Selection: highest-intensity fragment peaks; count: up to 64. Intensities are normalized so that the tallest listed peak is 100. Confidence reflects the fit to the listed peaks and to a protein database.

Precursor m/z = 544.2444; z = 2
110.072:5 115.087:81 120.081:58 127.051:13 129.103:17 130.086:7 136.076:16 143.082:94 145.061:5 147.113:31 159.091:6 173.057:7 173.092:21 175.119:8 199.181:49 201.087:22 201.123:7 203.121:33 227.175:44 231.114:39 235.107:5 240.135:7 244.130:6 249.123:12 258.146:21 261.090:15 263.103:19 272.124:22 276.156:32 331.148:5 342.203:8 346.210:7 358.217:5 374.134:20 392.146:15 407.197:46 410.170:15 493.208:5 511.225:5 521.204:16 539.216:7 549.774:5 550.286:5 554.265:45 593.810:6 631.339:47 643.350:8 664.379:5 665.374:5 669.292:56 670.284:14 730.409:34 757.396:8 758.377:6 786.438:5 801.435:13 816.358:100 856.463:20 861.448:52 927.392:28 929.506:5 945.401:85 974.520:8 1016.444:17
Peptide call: AAEFDFMEK (prob. 0.99)
Modifications: none | Molecular formula: C49H70N10O16S | Calculated mass: 1086.4692 Da | Error: +4.6 ppm | Explained intensity: 62% | Precursor neutral mass: 1086.474 Da | Order taken from the database: none
What each peak is:
mz,ion
816.36,y6
143.08,b2
945.40,y7
115.09,a2
120.08,immonium F
669.29,y5
407.20,y3
554.27,y4
276.16,y2
147.11,y1
927.39,y7-H2O
272.12,b3
201.09,int AE
258.15,y2-H2O
173.09,int AE-CO
374.13,int EFD-H2O
263.10,int FD
129.10,y1-H2O
1016.44,y8
410.17,int FDF
392.15,int EFD
261.09,int ME
539.22,int EFDF
130.09,y1-NH3
244.13,a3
235.11,int FD-CO

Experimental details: The sample was sourced from Homo sapiens. These are HCD spectra.